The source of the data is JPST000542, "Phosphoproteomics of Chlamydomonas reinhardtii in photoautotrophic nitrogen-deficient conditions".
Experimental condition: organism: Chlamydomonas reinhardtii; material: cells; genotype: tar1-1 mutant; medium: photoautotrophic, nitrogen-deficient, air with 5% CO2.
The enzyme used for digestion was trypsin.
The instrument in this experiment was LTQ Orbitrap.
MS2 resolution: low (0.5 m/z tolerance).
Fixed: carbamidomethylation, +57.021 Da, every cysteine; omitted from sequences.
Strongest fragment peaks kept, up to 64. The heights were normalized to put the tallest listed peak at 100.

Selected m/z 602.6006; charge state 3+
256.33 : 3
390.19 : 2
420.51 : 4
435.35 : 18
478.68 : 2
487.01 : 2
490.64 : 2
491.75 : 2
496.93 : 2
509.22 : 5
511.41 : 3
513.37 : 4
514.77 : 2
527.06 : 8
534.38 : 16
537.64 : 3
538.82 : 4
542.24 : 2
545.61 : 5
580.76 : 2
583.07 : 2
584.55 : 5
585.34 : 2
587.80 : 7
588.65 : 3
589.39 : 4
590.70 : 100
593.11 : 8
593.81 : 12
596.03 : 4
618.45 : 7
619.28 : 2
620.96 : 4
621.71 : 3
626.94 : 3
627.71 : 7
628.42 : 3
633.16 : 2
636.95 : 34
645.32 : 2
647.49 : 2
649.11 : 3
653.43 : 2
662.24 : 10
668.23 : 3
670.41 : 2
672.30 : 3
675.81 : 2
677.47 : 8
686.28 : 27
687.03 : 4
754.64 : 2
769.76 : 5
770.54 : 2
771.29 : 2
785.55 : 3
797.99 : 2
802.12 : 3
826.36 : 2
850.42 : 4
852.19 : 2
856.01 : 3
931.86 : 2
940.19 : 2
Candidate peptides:
- RMS[Phospho]EVGSESTQVPYR | low, 50%
- RMSEVGS[Phospho]ESTQVPYR | low, 45%
The site of the modification is ambiguous.
Observed mass: 1804.780 Da
Interpreted peaks for the first candidate: y3 = 435.35; y4 = 534.38; y5 = 662.24; y7 = 850.42; b11++ = 636.95; b11-H3PO4++ = 587.80; b12-H2O++ = 677.47; b12++ or b13-H3PO4++ = 686.28